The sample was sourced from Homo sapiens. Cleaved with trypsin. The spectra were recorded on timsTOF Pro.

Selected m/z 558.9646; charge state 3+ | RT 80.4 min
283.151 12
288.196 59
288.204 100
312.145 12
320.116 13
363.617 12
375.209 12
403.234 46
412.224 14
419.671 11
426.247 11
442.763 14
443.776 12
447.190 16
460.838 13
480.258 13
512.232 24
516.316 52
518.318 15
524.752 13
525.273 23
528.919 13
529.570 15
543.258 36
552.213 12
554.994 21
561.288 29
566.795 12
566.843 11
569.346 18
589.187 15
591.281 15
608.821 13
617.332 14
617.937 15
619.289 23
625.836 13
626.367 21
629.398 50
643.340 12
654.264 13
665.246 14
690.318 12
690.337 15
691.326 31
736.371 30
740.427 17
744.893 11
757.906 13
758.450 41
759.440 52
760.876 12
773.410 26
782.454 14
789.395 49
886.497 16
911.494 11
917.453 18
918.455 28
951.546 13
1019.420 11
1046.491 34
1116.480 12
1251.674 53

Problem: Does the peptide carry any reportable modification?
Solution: No, there is none to report.

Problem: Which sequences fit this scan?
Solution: FYIHEVQELIDIR [confident, 99%]

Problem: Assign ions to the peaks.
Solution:
288.204 → y2
403.234 → y3
516.316 → y4
629.398 → y5
758.450 → y6
886.497 → y7
1251.674 → y10
561.288 → b4
690.318 → b5
789.395 → b6
917.453 → b7
1046.491 → b8
740.427 → y6-H2O
617.332 → y10-H2O++
543.258 → internal-YIHE

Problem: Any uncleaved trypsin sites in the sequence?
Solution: No site was missed.

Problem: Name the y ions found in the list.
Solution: y2, y3, y4, y5, y6, y7 and y10.

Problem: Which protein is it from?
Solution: Probable E3 ubiquitin-protein ligase HERC4 (HERC4, Q5GLZ8), residues 616 to 628.

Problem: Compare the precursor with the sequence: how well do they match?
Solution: Theoretical m/z = 558.9665, thus error = -3.4 ppm.